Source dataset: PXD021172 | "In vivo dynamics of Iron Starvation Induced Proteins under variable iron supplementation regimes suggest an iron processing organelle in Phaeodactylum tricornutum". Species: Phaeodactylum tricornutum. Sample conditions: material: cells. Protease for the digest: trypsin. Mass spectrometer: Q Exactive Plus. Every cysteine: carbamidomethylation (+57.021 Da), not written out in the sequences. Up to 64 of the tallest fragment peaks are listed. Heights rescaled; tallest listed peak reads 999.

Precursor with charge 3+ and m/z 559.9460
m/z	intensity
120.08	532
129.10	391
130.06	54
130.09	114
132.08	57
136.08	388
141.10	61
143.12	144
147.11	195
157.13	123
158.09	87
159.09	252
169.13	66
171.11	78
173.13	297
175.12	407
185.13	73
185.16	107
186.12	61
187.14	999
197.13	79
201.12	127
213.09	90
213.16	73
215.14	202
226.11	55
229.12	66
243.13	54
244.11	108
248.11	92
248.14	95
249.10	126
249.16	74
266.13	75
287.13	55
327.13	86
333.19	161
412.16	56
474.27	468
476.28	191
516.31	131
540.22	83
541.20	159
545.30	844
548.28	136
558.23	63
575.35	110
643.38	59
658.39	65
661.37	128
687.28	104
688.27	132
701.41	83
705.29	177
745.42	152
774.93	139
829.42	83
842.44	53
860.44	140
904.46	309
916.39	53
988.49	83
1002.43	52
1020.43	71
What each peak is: y5+ 545.30, immonium F 120.08, y4+ 474.27, y1+ 175.12, immonium Y 136.08, int. SI-CO 173.13, int. LE-CO 215.14, b5+ 705.29, b4-NH3+ 541.20, y7+ 745.42, int. GL-CO 143.12, y8+ 860.44, b5-NH3+ 688.27, int. SI 201.12, b2-NH3+ 249.10, int. IA-CO 157.13, b5-H2O+ 687.28, b2-H2O+ 248.11, y1-NH3+ 158.09, b4-H2O+ 540.22, int. GL 171.11, b2+ 266.13, int. IA 185.13, int. ID 229.12, y6+ 658.39, b4+ 558.23, b3-NH3+ 412.16, y2-NH3+ 287.13, int. LE 243.13, y8-H2O+ 842.44, b8-H2O+ 1002.43
Peptide: QHYEFIDSIAGLER
ID confidence: 99%
Competing matches: none close
Elemental formula: C75H112N20O24
Error: +0.2 ppm
Bond coverage: 9 of 13
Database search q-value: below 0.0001
Protein: Replication protein A subunit (PTTT1_LOCUS14788, A0A8J9TIH4)